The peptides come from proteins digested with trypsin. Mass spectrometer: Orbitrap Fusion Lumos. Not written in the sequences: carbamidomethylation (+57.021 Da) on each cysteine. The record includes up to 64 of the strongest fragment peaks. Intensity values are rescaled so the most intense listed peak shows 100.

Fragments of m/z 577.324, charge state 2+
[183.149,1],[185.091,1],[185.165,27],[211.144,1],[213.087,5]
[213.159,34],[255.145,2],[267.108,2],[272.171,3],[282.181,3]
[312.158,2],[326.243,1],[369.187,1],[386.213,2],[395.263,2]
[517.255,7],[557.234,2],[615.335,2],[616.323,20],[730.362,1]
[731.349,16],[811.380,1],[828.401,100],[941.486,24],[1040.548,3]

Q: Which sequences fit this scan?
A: IVLPDVMNPR
P(correct): 99%

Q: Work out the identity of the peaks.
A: 272.17: y2; 386.21: y3; 517.26: y4; 616.32: y5; 731.35: y6; 828.40: y7; 941.49: y8; 1040.55: y9; 213.16: b2; 326.24: b3; 255.15: y2-NH3; 369.19: y3-NH3; 811.38: y7-NH3; 185.17: a2; 183.15: int LP-CO; 185.09: int PD-CO; 211.14: int LP; 213.09: int PD; 312.16: int PDV; 557.23: int PDVMN

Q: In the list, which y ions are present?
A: y2, y3, y4, y5, y6, y7, y8 and y9.